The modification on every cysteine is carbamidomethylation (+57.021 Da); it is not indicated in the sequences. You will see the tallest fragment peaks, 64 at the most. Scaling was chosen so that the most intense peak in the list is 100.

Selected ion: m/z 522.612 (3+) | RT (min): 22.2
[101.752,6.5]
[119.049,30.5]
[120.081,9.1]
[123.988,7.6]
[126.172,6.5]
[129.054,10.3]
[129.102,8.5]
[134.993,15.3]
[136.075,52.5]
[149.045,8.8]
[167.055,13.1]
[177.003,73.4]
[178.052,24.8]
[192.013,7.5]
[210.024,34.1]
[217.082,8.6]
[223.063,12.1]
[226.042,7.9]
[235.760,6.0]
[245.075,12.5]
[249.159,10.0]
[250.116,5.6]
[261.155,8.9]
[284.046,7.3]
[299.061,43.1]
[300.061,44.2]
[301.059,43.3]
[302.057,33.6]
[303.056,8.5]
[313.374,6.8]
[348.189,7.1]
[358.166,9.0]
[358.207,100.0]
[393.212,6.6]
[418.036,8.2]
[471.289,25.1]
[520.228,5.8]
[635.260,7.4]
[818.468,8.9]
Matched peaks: 261.16: y3 +GGK, 358.21: y4 +P, 471.29: y5 +I, 818.47: y8 +AYI, 245.08: b2 +DE, 358.17: b3 +L, 635.26: b5 +NY, 129.10: y1-H2O, 217.08: a2, 348.19: internal YLA, 136.08: Y immonium
Proposed peptides: {"DELNYLAYIIPGGK": "99%"}
Theoretical neutral mass: 1564.8137 Da; Intensity explained: 33%; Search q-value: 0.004; Protein: Conditioned medium factor receptor 1 (cmfB, Q9U641); Position in protein: 305-318; Protein's organism: Dictyostelium discoideum

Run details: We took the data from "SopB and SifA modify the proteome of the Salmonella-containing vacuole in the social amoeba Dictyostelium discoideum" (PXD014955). The study covers Dictyostelium discoideum and Salmonella enterica subsp. enterica serovar Typhimurium str. 14028S. Sample conditions: fraction: gel slice 5. Protease for the digest: trypsin. The spectra come from Q Exactive, and fragmentation was by HCD.